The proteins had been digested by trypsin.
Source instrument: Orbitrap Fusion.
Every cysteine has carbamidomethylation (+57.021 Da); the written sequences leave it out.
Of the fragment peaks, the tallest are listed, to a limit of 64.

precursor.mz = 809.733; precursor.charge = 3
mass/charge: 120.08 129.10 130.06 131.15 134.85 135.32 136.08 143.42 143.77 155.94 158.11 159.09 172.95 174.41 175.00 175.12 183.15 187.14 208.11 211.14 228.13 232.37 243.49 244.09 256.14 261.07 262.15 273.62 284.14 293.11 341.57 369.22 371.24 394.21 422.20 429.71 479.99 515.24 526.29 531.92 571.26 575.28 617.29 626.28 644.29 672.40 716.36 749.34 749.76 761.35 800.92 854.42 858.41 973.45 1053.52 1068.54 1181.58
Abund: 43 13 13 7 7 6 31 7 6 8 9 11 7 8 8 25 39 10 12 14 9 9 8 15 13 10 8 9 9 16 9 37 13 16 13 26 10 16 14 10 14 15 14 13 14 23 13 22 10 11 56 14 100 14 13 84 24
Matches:
* LGDTQEPIYENVPLPWQNEGK (confidence 90%)
PTMs: none; Formula: C109H163N27O36; Observed mass: 2426.177 Da
Peak labels: y1-H2O+ (129.10), imm. Y (136.08), imm. W (159.09), y7++ (429.71), b5+ (515.24), y5+ (575.28), int(PIYEN) (617.29), b6-H2O+ (626.28), b6+ (644.29), int(PIYENV) (716.36), y6+ (761.35), b8+ (854.42), y7+ (858.41), y9+ (1068.54)